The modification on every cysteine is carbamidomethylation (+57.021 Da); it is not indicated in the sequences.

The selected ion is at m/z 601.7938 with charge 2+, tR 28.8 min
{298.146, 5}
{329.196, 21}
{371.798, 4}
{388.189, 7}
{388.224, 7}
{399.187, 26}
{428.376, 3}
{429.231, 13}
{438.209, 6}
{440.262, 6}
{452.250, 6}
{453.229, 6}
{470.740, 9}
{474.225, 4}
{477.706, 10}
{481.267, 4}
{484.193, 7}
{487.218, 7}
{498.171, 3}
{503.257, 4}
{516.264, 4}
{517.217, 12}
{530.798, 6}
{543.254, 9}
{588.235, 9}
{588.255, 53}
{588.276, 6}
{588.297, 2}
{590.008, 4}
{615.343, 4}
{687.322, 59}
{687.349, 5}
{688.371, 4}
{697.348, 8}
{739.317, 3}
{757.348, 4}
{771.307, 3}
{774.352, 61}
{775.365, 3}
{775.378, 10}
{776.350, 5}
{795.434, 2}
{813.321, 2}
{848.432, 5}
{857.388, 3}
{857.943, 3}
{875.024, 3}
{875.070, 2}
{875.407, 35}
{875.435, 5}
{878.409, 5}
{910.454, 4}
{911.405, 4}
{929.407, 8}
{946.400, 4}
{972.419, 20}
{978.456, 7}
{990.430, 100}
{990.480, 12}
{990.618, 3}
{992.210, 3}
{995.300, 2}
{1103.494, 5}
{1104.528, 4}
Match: VLDTSVAY(+79.97)VR - secure, 99%
Chemical formula: C50H84N13O19P; Bonds covered: 8 of 9; Species: Homo sapiens; Observed mass: 1201.573 Da; Order not fixed by the main ion series: V9-R10
Ions assigned: 429.231 -> b4 | 438.209 -> y7²⁺ | 516.264 -> b5 | 517.217 -> y3 | 543.254 -> y9-H2O²⁺ | 588.255 -> y4 | 615.343 -> b6 | 687.322 -> y5 | 774.352 -> y6 | 857.388 -> y7-H2O | 875.407 -> y7 | 911.405 -> b8-H2O | 929.407 -> b8 | 972.419 -> y8-H2O | 990.430 -> y8 | 1103.494 -> y9

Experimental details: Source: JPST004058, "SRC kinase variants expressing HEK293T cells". Organism(s): Homo sapiens. Experimental condition: strain: HEK293T; material: cell lysate; extract: TiO2 phosphopeptide enrichment. Proteins were cut into peptides with trypsin.